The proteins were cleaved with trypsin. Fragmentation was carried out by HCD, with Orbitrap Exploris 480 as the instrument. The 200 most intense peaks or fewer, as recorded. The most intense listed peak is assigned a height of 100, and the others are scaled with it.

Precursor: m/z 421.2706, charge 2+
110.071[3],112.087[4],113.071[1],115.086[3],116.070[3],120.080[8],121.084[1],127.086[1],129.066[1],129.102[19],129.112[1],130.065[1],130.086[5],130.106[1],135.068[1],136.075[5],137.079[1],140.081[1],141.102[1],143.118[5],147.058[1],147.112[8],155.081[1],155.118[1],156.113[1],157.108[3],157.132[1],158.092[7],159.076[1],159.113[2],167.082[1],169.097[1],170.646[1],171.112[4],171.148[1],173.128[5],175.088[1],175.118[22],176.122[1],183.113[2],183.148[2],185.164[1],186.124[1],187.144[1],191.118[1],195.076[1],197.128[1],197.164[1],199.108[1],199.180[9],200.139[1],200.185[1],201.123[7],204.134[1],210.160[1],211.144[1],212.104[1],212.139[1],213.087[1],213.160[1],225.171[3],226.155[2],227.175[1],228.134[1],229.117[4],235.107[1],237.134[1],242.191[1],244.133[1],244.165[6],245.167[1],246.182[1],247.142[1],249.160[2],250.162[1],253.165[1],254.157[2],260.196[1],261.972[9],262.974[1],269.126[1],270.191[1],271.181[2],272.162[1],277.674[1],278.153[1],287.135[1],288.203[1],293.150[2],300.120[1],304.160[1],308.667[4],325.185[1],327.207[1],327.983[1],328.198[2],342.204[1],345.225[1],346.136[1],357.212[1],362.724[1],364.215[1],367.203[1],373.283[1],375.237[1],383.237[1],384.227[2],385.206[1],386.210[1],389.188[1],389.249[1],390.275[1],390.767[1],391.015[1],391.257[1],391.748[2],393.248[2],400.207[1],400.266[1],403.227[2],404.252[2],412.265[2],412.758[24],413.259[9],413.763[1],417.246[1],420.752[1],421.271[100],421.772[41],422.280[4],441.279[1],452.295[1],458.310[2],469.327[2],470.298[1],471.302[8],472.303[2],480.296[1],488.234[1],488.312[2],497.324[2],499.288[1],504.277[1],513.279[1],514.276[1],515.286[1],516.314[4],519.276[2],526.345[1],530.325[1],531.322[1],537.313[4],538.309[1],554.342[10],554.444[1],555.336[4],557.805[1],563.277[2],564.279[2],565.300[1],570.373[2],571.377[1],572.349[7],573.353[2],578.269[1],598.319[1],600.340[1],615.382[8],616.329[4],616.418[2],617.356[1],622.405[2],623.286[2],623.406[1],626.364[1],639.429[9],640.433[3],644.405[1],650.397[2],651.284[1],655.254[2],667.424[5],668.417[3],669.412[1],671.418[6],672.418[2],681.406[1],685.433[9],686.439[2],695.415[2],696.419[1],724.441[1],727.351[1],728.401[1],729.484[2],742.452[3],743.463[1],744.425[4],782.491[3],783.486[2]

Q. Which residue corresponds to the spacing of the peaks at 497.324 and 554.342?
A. The residue mass of glycine (G) is 57.021, which matches the gap of 57.018.

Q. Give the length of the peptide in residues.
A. It contains 7 residues.

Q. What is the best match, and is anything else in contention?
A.
- RINLGLR (confidence 0.99)

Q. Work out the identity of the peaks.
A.
mz,ion
112.087,imm R-17
129.112,a1
157.108,y1-18
158.092,y1-17
175.118,y1
176.122,y1+i
249.160,b4^2
253.165,b2-17
270.191,b2
271.181,y2-17
277.674,b5^2
288.203,y2
328.198,y3-17
345.225,y3
367.203,b3-17
412.265,precursor-18^2
412.758,precursor-17^2
413.259,precursor-17^2+i
413.763,precursor-17^2+2i
421.271,precursor^2
421.772,precursor^2+i
441.279,y4-17
458.310,y4
469.327,a4
480.296,b4-17
497.324,b4
526.345,a5
537.313,b5-17
554.342,b5
572.349,y5
573.353,y5+i
639.429,a6
640.433,a6+i
650.397,b6-17
667.424,b6
668.417,y6-17
685.433,y6
686.439,y6+i

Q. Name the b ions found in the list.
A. b2, b4, b5 and b6.

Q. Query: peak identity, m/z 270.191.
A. The ion b2 gives the peak at m/z 270.191; it corresponds to the first 2 residues (RI), charge 1+.

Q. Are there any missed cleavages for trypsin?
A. Count: 1. Location: after R1.